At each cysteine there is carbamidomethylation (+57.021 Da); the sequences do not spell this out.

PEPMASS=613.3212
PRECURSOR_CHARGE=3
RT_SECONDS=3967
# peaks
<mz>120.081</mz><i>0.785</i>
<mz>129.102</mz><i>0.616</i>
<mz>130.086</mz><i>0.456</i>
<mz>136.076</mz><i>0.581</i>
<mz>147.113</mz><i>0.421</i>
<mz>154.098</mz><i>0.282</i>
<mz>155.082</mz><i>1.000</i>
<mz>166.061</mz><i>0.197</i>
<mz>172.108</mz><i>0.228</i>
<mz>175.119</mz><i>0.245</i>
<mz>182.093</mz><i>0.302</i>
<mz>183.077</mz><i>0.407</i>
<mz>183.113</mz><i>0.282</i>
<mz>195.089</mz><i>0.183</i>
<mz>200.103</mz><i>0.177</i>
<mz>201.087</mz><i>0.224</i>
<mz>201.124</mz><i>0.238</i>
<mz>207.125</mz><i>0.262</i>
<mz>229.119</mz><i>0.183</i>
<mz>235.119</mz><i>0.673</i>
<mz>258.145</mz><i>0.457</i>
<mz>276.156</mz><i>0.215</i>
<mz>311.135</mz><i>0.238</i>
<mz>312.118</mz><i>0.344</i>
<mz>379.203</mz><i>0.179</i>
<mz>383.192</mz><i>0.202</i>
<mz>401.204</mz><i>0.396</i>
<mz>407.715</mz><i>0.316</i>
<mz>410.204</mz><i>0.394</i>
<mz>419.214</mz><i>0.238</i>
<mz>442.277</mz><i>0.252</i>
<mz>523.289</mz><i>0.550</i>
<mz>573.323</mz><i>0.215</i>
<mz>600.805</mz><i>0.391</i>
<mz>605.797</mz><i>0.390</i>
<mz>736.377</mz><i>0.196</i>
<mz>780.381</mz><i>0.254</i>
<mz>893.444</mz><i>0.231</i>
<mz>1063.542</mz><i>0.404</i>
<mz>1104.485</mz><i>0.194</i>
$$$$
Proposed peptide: QAEVLPHGLFNNVE(+14.02)EK (40%)
Neutral mass: 1836.942 Da
Interpreted peaks:
| m/z | ion |
|---|---|
| 120.081 | imm F |
| 129.102 | y1-H2O |
| 130.086 | y1-NH3 |
| 147.113 | y1 |
| 172.108 | a2 |
| 182.093 | b2-H2O |
| 183.077 | b2-NH3 |
| 195.089 | HG internal |
| 200.103 | b2 |
| 201.087 | AE internal |
| 201.124 | EV-CO internal |
| 207.125 | PH-CO internal |
| 229.119 | EV internal |
| 235.119 | PH internal |
| 258.145 | y2-H2O |
| 276.156 | y2 |
| 311.135 | b3-H2O |
| 312.118 | b3-NH3 |
| 379.203 | b7-H2O^2+ |
| 401.204 | y3-H2O |
| 407.715 | b8-H2O^2+ |
| 410.204 | b4-H2O |
| 419.214 | y3 |
| 523.289 | b5-H2O |
| 600.805 | y10^2+ |
| 893.444 | y7 |
| 1063.542 | y9 |

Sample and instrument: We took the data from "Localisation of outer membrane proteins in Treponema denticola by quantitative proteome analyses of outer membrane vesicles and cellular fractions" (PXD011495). The origin of the sample is Treponema denticola ATCC 35405. The sample: strain: ATCC 35405. Protease used: trypsin. Tandem mass spectra were obtained on Q Exactive by means of HCD fragmentation.